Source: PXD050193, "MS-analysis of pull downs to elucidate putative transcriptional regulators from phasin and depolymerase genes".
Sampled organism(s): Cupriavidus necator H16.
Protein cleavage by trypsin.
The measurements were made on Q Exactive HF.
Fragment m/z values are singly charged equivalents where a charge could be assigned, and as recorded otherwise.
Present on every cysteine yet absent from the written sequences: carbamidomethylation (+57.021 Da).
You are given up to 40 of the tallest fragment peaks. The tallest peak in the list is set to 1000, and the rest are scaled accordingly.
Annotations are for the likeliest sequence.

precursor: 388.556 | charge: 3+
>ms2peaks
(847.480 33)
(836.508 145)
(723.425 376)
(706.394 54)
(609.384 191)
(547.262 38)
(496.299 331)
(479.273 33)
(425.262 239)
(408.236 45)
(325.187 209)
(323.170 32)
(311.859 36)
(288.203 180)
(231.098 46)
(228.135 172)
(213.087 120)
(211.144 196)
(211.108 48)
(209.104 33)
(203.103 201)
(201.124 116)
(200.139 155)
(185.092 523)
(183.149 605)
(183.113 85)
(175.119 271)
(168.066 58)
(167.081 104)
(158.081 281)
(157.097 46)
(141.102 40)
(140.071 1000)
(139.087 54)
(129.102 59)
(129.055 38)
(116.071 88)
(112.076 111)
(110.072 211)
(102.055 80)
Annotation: 175.119 [y(1) +R]; 288.203 [y(2) +L]; 425.262 [y(3) +H]; 496.299 [y(4) +A]; 609.384 [y(5) +L]; 723.425 [y(6) +N]; 836.508 [y(7) +L]; 311.859 [y(8)+++ +P]; 231.098 [b(2) +ET]; 408.236 [y(3)-NH3]; 479.273 [y(4)-NH3]; 706.394 [y(6)-NH3]; 213.087 [b(2)-H2O]; 102.055 [a(1)]; 203.103 [a(2)]; 325.187 [PLN internal]; 110.072 [imm H]
Rank 1: ETPLNLAHLR, almost certain, 99%
Mods: none
Formula: C51H86N16O15
Calculated mass: 1162.6459 Da
Share of listed intensity explained: 41%
Backbone bonds with an ion: 8 of 9
Source protein: Flavin prenyltransferase UbiX (ubiX1, Q0K6F8)
Position in protein: 131-140
Stretches of unproven order: E1-T2